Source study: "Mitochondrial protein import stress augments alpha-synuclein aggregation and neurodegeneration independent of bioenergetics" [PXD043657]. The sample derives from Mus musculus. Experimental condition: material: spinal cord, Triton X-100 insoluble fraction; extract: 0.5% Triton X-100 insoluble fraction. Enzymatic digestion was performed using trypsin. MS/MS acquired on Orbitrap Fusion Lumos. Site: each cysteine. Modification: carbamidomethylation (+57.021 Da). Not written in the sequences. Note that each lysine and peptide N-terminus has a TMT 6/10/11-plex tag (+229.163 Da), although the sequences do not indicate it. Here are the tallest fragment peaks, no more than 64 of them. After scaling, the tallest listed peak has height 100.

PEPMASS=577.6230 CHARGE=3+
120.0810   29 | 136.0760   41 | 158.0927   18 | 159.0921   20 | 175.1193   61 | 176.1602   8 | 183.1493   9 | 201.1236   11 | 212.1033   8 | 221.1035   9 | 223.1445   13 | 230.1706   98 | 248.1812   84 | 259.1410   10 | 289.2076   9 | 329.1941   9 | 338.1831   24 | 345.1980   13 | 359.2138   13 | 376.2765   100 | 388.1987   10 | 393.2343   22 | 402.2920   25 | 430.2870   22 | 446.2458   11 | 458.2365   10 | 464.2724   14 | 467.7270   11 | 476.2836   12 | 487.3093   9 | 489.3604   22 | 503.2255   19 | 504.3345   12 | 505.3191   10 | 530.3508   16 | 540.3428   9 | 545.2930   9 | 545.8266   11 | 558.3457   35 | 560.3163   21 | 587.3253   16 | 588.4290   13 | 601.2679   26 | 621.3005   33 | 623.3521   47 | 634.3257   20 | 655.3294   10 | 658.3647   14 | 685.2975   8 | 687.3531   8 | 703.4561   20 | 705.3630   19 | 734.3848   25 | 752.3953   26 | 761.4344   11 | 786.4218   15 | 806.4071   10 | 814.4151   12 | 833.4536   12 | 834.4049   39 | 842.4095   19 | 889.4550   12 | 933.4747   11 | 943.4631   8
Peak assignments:
230.17 → tag ion
175.12 → y(1)
136.08 → imm. Y
834.40 → b(6)
621.30 → y(5)-CH4SO
734.38 → y(6)-CH4SO
634.33 → b(4)
705.36 → b(5)
158.09 → y(1)-NH3
833.45 → y(7)-CH4SO
933.47 → b(7)
446.25 → b(2)
806.41 → a(6)
458.24 → y(4)-CH4SO
329.19 → y(3)-CH4SO
685.30 → y(5)
687.35 → b(5)-H2O
Shortlist:
1) TDSTAEVIYEAM[Oxidation]R - 99%
Mods: oxidation on M12
Calculated monoisotopic mass: 1729.8396 Da
Precursor error: +4.4 ppm
Share of listed intensity explained: 33%
Cleavages seen: 7 of 12
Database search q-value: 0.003
Precursor neutral mass: 1729.847 Da
Order not fixed by the main ion series: T1-D2, S3-T4, Y9-M12
Likely also present: DIEAQALQEQK (3+), giving y(1) 376.28, y(2) 504.33, b(3) 587.33, b(4) 658.36, y(4) 761.43, b(5) 786.42